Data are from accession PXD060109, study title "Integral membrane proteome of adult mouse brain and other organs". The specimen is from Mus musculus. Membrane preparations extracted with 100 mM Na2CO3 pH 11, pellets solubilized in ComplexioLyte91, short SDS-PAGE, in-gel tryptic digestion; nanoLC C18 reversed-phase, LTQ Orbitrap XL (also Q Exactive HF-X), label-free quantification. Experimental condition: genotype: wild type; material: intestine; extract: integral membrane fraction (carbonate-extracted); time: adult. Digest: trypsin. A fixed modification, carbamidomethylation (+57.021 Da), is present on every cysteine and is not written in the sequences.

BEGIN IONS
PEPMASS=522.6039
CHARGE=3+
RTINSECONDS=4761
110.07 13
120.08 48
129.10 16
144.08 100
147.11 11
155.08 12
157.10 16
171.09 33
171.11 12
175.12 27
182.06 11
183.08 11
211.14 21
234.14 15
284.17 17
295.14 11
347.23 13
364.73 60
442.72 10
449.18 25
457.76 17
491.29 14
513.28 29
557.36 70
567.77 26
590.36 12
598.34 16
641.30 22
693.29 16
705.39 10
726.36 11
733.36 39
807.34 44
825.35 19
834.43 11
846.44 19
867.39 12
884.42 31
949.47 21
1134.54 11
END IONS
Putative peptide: EAEHPFNPSPLLSK
Chance of being right: 0.90
Close rivals: none close
Mods: none | Theoretical neutral mass: 1564.7886 Da | Share of listed intensity explained: 32% | Source protein: Cytochrome P450 2D26 (Cyp2d26, Q8CIM7) | Protein positions: 170-183 | Order taken from the database: E1-N7, P8-S9, P10-L11
Ions assigned:
- y5, 557.36
- F immonium, 120.08
- b7-H2O, 807.34
- b4-H2O, 449.18
- b7, 825.35
- b6-H2O, 693.29
- y1-H2O, 129.10
- y2, 234.14
- y3, 347.23
- H immonium, 110.07
- b2-H2O, 183.08
- y1, 147.11